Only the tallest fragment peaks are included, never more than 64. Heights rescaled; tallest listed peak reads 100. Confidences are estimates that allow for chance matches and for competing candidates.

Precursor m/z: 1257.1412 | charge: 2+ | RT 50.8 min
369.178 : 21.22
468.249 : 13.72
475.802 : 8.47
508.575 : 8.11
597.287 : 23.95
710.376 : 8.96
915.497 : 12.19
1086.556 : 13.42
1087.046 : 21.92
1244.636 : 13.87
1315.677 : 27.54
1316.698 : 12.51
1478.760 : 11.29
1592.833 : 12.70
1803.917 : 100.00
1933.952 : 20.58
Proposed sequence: IDLPAAEPDLYASEIENVLGIDR, probability 0.90
Modifications: none
Formula: C111H177N27O39
Calculated mass: 2512.2697 Da
Precursor mass error: -0.7 ppm
Explained intensity: 63%
Neutral mass: 2512.268 Da
Fragment annotation: 369.18 -> internal-PAAE, 710.38 -> b7, 915.50 -> y8, 1086.56 -> y20++, 1244.64 -> y11, 1315.68 -> y12, 1478.76 -> y13, 1803.92 -> y16

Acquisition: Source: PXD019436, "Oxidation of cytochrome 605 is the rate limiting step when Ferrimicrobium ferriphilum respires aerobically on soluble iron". The material is from Ferrimicrobium acidiphilum DSM 19497. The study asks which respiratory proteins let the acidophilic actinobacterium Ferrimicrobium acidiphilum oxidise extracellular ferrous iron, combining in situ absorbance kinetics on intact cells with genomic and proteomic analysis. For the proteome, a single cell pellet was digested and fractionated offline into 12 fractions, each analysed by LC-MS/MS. Recorded for this sample: strain: DSM 19497; material: cells. Proteins were cut into peptides with trypsin. For these measurements the instrument was Orbitrap Fusion and fragmentation was done by HCD.